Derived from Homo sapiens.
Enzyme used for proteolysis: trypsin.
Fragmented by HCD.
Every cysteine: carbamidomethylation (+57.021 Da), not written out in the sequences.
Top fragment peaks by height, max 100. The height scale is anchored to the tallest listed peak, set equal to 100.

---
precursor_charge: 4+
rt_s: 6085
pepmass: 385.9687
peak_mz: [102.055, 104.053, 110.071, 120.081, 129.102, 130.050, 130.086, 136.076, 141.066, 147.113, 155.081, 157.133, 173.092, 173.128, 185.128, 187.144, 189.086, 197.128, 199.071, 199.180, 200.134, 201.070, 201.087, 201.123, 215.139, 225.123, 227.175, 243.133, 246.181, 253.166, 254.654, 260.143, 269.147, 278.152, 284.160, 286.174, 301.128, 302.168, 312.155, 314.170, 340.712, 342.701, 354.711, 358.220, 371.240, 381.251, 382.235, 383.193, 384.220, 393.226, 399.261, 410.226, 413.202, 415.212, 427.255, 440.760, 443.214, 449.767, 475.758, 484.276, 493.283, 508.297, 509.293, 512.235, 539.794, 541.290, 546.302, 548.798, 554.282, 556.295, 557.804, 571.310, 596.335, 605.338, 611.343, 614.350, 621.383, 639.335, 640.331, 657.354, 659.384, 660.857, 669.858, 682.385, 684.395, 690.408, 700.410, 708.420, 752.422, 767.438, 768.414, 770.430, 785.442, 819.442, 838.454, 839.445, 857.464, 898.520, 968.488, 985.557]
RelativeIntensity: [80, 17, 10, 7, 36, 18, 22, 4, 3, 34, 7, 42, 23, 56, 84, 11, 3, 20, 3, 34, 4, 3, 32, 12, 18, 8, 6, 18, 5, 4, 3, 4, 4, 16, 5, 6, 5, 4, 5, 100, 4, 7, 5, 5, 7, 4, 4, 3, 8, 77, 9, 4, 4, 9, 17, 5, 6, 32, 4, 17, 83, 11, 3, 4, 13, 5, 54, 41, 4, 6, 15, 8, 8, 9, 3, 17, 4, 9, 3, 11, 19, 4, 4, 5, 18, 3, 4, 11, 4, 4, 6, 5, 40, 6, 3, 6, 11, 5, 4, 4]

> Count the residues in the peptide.
Residues: 13.

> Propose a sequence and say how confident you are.
IAELESLTLRHMK (confidence 0.99)

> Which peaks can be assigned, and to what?
b3 (314.170); b2 (185.128); y8 2+ (493.283); immonium E (102.055); y6 2+ (393.226); int. SL-CO (173.128); a2 (157.133); y9-H2O 2+ (548.798); y6 (785.442); y1-H2O (129.102); y1 (147.113); y7 2+ (449.767); int. AE (201.087); int. AE-CO (173.092); y1-NH3 (130.086); int. LT-H2O (197.128); int. LT (215.139); int. EL (243.133); y5 (684.395); y10 2+ (614.350); immonium M (104.053); y8-H2O 2+ (484.276); b4 (427.255); y2 (278.152); y9 2+ (557.804); int. SL (201.123); b8 (857.464); int. LT-CO (187.144); int. TLRH (508.297); immonium H (110.071); a4 (399.261); y3 (415.212); y10-H2O 2+ (605.338); y4 (571.310); int. EL-H2O (225.123); y6-H2O 2+ (384.220); y5 2+ (342.701); int. TLR (371.240); y6-NH3 (768.414); int. AELE (443.214); b8-H2O (839.445); b5 (556.295); a3 (286.174); y7-H2O 2+ (440.760); int. SLT-H2O (284.160); y7 (898.520); y6-H2O (767.438); y8 (985.557); int. SLT (302.168); y11-H2O 2+ (669.858); y2-H2O (260.143); y4-NH3 (554.282)

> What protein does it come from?
ERC protein 2 (ERC2, O15083), residues 747 to 759.

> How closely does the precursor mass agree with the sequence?
Error +0.9 ppm vs. calculated m/z 385.9684.

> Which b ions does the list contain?
b2, b3, b4, b5 and b8.